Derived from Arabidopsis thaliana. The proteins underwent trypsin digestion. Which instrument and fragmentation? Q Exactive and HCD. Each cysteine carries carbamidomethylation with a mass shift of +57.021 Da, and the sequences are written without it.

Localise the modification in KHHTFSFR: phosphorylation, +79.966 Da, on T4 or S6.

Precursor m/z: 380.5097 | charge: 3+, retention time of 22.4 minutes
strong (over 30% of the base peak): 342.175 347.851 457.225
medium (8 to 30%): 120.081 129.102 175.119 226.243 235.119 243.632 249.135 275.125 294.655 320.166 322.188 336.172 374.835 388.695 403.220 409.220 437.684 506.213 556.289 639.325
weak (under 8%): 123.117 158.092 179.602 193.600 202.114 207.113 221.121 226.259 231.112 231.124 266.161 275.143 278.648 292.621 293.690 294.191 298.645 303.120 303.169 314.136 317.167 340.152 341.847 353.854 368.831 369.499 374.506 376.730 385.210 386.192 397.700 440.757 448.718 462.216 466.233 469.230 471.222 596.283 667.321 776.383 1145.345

Ion evidence (y4^2 at 278.648, y3 at 409.220 and y4 at 556.289) fits T4, not S6. The modification sits at T4, so the peptide is KHHT[+79.9663]FSFR.

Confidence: secure
Peak annotations: 175.119: y1 | 322.188: y2 | 409.220: y3 | 556.289: y4 | 278.648: y4^2 | 437.684: y6^2 | 506.213: y7^2 | 266.161: b2 | 403.220: b3 | 202.114: b3^2 | 292.621: b4^2 | 158.092: y1-17 | 639.325: y5-98 | 320.166: y5-98^2 | 776.383: y6-98 | 388.695: y6-98^2 | 457.225: y7-98^2 | 249.135: b2-17 | 385.210: b3-18 | 386.192: b3-17 | 193.600: b3-17^2 | 243.632: b4-98^2 | 317.167: b5-98^2 | 347.851: precursor-98^3 | 374.506: precursor-18^3 | 374.835: precursor-17^3 | 275.125: int HH | 120.081: imm. F